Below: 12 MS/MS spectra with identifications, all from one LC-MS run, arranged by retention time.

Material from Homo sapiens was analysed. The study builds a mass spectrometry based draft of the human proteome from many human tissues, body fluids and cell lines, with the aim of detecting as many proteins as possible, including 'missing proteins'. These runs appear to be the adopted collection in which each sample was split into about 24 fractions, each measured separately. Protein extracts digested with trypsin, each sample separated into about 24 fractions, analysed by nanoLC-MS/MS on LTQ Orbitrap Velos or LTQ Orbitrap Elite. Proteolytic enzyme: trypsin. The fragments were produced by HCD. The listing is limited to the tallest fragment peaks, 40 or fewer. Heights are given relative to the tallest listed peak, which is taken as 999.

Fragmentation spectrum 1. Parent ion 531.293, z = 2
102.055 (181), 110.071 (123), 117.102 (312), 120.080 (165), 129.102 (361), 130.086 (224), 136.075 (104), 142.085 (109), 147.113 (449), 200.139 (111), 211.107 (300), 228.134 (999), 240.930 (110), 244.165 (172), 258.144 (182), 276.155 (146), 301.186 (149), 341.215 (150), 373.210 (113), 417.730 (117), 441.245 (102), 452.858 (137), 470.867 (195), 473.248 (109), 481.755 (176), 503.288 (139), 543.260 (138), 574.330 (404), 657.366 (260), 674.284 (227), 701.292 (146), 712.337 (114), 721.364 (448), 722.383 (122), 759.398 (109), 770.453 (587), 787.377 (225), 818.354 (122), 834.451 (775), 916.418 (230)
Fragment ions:
| m/z | ion |
|---|---|
| 228.134 | b_2 |
| 834.451 | y_7 |
| 770.453 | y_7-CH4SO |
| 147.113 | y_1 |
| 721.364 | y_6 |
| 574.330 | y_5 |
| 129.102 | y_1-H2O |
| 211.107 | b_2-NH3 |
| 657.366 | y_6-CH4SO |
| 130.086 | y_1-NH3 |
| 102.055 | Imm-E |
| 481.755 | y_8++ |
| 341.215 | b_3 |
| 503.288 | y_4 |
| 417.730 | y_7++ |
| 200.139 | a_2 |
| 473.248 | y_8-NH3++ |
Putative peptide: VQLM[Oxidation]AAERK
Confidence: 0.98
Mods: oxidation on M4
Order taken from the database: A6-R8

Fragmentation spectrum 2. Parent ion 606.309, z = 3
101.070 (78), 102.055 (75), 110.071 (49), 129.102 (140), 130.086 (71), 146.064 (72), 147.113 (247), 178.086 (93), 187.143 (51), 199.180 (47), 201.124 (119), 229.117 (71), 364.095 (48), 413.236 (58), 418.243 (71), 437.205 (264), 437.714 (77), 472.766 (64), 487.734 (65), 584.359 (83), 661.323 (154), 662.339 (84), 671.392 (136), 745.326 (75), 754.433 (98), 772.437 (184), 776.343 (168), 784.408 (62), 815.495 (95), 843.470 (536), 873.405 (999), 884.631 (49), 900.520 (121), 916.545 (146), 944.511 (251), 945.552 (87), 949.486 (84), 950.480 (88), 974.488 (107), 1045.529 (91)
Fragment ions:
| m/z | ion |
|---|---|
| 873.405 | y_7 |
| 843.470 | b_8 |
| 437.205 | y_7++ |
| 944.511 | b_9 |
| 147.113 | y_1 |
| 772.437 | b_7 |
| 776.343 | y_6 |
| 661.323 | y_5 |
| 129.102 | y_1-H2O |
| 671.392 | b_6 |
| 201.124 | b_2 |
| 754.433 | b_7-H2O |
| 584.359 | b_5 |
| 101.070 | Imm-Q |
| 130.086 | y_1-NH3 |
| 418.243 | y_3 |
| 487.734 | y_8++ |
| 472.766 | b_9++ |
| 413.236 | b_8-H2O++ |
Putative peptide: SLRINSTATPDQDRDK
Confidence: 0.99
Mods: none
Order taken from the database: S1-L2, R3-N5, Q12-D13, R14-D15

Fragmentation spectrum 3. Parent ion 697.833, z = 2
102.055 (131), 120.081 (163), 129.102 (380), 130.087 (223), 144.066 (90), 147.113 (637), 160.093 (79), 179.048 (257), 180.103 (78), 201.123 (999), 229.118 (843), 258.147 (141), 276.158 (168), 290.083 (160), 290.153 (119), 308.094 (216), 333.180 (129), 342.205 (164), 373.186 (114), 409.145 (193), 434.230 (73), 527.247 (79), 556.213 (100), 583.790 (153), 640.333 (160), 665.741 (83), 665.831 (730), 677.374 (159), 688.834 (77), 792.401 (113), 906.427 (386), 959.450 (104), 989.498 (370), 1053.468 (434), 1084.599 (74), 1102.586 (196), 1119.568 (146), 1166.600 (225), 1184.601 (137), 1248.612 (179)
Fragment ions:
| m/z | ion |
|---|---|
| 201.123 | a_2 |
| 229.118 | b_2 |
| 147.113 | y_1 |
| 1053.468 | y_9 |
| 906.427 | y_8 |
| 129.102 | y_1-H2O |
| 130.087 | y_1-NH3 |
| 276.158 | y_2 |
| 342.205 | b_3 |
| 640.333 | y_11++ |
| 677.374 | y_6 |
| 583.790 | y_10++ |
| 258.147 | y_2-H2O |
| 102.055 | Imm-E |
| 333.180 | y_3 |
| 792.401 | y_7 |
| 527.247 | y_9++ |
| 688.834 | precursor-H2O++ |
| 434.230 | y_4 |
Putative peptide: DLLM[Oxidation]NDRSTGEK
Confidence: 0.99
Mods: oxidation on M4
Order taken from the database: R7-S8

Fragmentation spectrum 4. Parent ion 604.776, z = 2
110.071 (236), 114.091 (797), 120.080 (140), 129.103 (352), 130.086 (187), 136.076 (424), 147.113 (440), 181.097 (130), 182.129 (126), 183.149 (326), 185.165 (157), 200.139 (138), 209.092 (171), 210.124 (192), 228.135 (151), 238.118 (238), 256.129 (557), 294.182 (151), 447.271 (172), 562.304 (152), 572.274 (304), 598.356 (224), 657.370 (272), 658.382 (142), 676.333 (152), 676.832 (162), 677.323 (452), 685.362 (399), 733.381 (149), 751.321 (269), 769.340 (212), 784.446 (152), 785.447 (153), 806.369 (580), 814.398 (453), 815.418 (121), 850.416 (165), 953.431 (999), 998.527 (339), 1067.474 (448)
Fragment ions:
| m/z | ion |
|---|---|
| 953.431 | y_8 |
| 114.091 | a_1 |
| 806.369 | y_7 |
| 256.129 | b_2 |
| 677.323 | y_6 |
| 1067.474 | y_9 |
| 147.113 | y_1 |
| 129.103 | y_1-H2O |
| 238.118 | b_2-H2O |
| 130.086 | y_1-NH3 |
| 447.271 | y_4 |
| 562.304 | y_5 |
| 228.135 | a_2 |
| 120.080 | Imm-F |
Putative peptide: [Acetyl]-VNFEDDSRGK
Confidence: 0.90
Mods: acetylation on the N-terminus
Order taken from the database: S7-G9

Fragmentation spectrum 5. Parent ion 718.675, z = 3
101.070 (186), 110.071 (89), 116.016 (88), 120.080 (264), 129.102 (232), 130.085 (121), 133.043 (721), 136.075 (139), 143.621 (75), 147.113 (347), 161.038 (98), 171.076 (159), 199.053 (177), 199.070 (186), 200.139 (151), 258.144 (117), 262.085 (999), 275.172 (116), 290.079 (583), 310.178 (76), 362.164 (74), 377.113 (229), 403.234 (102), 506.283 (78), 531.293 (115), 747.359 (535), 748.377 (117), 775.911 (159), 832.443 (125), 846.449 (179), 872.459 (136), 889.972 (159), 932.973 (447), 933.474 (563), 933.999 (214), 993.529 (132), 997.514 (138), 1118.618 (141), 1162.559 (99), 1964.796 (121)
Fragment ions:
| m/z | ion |
|---|---|
| 262.085 | a_2 |
| 133.043 | a_1 |
| 290.079 | b_2 |
| 933.474 | y_16++ isotope |
| 747.359 | y_6 |
| 932.973 | y_16++ |
| 147.113 | y_1 |
| 120.080 | Imm-F |
| 129.102 | y_1-H2O |
| 377.113 | b_3 |
| 101.070 | Imm-Q |
| 832.443 | y_14++ |
| 130.085 | y_1-NH3 |
| 258.144 | y_2-NH3 |
| 275.172 | y_2 |
| 531.293 | y_4 |
| 403.234 | y_3 |
Putative peptide: C[Carbamidomethyl]ESNLQMRAAFVSEQQQK
Confidence: 0.90
Mods: carbamidomethylation on C1
Order taken from the database: C1-E2, L5-V12, S13-E14

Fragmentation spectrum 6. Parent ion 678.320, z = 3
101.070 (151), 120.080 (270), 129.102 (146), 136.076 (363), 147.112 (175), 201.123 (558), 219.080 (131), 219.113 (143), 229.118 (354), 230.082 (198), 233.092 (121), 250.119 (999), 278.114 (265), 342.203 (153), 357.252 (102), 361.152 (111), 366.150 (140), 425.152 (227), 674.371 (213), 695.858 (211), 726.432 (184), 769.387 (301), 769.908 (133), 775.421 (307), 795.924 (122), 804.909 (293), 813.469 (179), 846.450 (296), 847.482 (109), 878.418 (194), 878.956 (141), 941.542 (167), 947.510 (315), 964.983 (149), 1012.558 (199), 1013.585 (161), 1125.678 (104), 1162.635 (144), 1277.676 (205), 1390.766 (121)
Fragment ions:
| m/z | ion |
|---|---|
| 250.119 | a_2 |
| 201.123 | int. LD-CO |
| 136.076 | Imm-Y |
| 229.118 | int. LD |
| 947.510 | y_8 |
| 775.421 | y_6 |
| 769.387 | y_13++ |
| 846.450 | y_7 |
| 804.909 | y_14++ |
| 120.080 | Imm-F |
| 278.114 | b_2 |
| 425.152 | b_3 |
| 674.371 | y_5 |
| 695.858 | y_12++ |
| 878.418 | y_15++ |
| 147.112 | y_1 |
| 101.070 | Imm-Q |
| 129.102 | y_1-H2O |
| 219.113 | int. AF |
| 366.150 | int. M[Oxidation]AF |
| 219.080 | int. M[Oxidation]A |
| 361.152 | b_3-CH4SO |
Putative peptide: NYM[Oxidation]AFLDSQTATFSRHK
Confidence: 0.99
Mods: oxidation on M3
Order taken from the database: N1-Y2, L6-Q9, F13-H16

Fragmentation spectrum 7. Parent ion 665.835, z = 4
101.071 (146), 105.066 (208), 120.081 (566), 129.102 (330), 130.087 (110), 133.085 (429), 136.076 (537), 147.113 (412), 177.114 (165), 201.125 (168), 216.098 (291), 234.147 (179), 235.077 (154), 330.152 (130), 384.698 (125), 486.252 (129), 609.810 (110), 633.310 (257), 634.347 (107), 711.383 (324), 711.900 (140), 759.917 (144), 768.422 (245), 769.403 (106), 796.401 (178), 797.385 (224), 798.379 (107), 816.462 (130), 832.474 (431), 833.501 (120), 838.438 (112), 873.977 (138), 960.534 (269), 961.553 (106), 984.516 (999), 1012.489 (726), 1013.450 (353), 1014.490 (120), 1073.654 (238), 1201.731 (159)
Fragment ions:
| m/z | ion |
|---|---|
| 120.081 | Imm-F |
| 136.076 | Imm-Y |
| 832.474 | y_7 |
| 147.113 | y_1 |
| 129.102 | y_1-H2O |
| 711.383 | y_12++ |
| 216.098 | b_2 |
| 960.534 | y_8 |
| 633.310 | b_5 |
| 234.147 | y_2 |
| 101.071 | Imm-Q |
| 486.252 | int. PRMT |
| 130.087 | y_1-NH3 |
Putative peptide: SQNRFYTDLNGYQIQPRMTLSK
Confidence: 0.90
Mods: none
Order taken from the database: S1-Q2, N3-F5, Y6-N10, G11-I14, P16-L20

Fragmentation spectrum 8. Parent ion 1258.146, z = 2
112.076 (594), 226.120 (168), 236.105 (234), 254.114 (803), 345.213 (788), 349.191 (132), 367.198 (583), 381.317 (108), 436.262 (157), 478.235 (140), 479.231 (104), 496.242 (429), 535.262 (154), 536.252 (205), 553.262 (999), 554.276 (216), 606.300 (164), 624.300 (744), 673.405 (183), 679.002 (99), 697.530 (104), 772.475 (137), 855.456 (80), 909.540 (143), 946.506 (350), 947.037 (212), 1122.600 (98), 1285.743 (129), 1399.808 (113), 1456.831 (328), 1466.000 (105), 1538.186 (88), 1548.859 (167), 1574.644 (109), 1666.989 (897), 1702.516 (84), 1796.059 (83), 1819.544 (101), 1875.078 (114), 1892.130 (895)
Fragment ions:
| m/z | ion |
|---|---|
| 553.262 | b_5 |
| 254.114 | b_2 |
| 345.213 | y_3 |
| 624.300 | b_6 |
| 112.076 | a_1 |
| 367.198 | b_3 |
| 496.242 | b_4 |
| 946.506 | y_18++ |
| 236.105 | b_2-H2O |
| 226.120 | a_2 |
| 478.235 | b_4-H2O |
| 349.191 | b_3-H2O |
| 1122.600 | y_22-H2O++ |
Putative peptide: [Acetyl]-PNIEGAPGAPIGNTFQHVQSLPTK
Confidence: 0.90
Mods: acetylation on the N-terminus
Order taken from the database: P1-N2, P7-L21, P22-K24

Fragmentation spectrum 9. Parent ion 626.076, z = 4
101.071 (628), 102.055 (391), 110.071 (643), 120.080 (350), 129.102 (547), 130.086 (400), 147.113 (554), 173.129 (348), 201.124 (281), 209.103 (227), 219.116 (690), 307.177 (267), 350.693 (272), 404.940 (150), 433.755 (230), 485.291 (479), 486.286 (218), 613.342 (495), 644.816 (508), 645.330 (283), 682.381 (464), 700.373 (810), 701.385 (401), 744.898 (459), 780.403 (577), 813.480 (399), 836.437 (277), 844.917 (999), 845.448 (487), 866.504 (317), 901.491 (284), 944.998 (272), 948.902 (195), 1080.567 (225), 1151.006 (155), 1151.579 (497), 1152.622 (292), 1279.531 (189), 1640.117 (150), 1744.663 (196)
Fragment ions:
| m/z | ion |
|---|---|
| 844.917 | y_15++ |
| 700.373 | b_6 |
| 110.071 | Imm-H |
| 101.071 | a_1 |
| 780.403 | y_14++ |
| 147.113 | y_1 |
| 129.102 | y_1-H2O |
| 644.816 | y_11++ |
| 1151.579 | y_10 |
| 613.342 | b_5 |
| 485.291 | b_4 |
| 130.086 | y_1-NH3 |
| 102.055 | Imm-E |
| 173.129 | int. SL-CO |
| 201.124 | int. SL |
| 350.693 | b_6++ |
| 307.177 | b_5++ |
| 209.103 | int. HA |
Putative peptide: QRSLQSLEASLHAMESTRESLK
Confidence: 0.90
Mods: none
Order taken from the database: Q1-L4, A9-L11, A13-L21

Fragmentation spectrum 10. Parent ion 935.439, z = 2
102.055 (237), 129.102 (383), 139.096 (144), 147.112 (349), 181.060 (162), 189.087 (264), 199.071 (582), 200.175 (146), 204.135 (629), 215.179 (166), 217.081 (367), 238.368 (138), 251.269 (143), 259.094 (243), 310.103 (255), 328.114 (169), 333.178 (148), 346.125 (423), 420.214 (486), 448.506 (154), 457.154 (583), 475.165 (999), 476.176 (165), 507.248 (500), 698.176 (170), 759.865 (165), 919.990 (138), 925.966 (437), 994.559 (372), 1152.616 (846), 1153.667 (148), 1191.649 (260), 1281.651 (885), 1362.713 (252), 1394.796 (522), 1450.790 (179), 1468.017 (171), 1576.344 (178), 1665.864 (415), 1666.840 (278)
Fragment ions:
| m/z | ion |
|---|---|
| 1281.651 | y_12 |
| 1152.616 | y_11 |
| 204.135 | y_2 |
| 507.248 | y_5 |
| 420.214 | y_4 |
| 346.125 | int. SEE |
| 129.102 | y_1-H2O |
| 147.112 | y_1 |
| 102.055 | Imm-E |
| 328.114 | int. SEE-H2O |
| 333.178 | y_3 |
Putative peptide: [Carbamyl]-SSEEIESAFRALSSEGK
Confidence: 0.90
Mods: carbamylation on the N-terminus
Order taken from the database: S1-I5, S7-L12

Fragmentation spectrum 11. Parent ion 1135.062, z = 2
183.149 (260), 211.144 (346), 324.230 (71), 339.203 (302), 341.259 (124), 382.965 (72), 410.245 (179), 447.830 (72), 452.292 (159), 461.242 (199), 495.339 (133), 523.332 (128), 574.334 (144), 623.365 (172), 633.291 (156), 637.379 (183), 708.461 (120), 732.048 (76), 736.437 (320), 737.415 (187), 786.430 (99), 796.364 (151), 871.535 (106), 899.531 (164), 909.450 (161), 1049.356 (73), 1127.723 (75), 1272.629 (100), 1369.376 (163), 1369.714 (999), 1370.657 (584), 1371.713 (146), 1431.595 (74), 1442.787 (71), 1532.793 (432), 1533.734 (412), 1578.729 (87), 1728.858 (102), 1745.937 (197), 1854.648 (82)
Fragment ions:
| m/z | ion |
|---|---|
| 1370.657 | y_12 |
| 1533.734 | y_13 |
| 211.144 | b_2 |
| 736.437 | b_7 |
| 183.149 | a_2 |
| 637.379 | b_6 |
| 410.245 | int. PLQA |
| 909.450 | y_16++ |
| 452.292 | b_4 |
| 495.339 | a_5 |
| 523.332 | b_5 |
| 324.230 | b_3 |
Putative peptide: LPLQANVYPMTTMAYIQ[Deamidated]DAK
Confidence: 0.90
Mods: deamidation on Q17
Order taken from the database: L1-P2, P9-K20

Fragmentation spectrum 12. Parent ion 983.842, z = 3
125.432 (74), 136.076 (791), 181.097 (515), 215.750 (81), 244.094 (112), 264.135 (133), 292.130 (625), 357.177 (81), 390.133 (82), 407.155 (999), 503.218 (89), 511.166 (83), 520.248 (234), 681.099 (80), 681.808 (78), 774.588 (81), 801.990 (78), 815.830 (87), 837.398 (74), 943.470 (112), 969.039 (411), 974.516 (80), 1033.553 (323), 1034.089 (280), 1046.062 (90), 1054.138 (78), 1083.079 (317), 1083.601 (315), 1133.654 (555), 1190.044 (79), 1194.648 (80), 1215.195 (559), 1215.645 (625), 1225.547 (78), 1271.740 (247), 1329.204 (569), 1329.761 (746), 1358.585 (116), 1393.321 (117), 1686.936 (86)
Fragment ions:
| m/z | ion |
|---|---|
| 407.155 | b_3 |
| 136.076 | Imm-Y |
| 292.130 | b_2 |
| 1329.204 | y_23++ |
| 969.039 | y_17++ |
| 1033.553 | y_18++ |
| 1083.079 | y_19++ |
| 520.248 | b_4 |
| 264.135 | a_2 |
| 244.094 | int. QD |
| 503.218 | b_4-NH3 |
| 390.133 | b_3-NH3 |
| 357.177 | int. QDL |
Putative peptide: YQDLYTVEPNNARQLVEIAARDIEK with an M+1 precursor
Confidence: 0.90
Mods: none
Order taken from the database: Y1-Q2, Y5-T6, P9-K25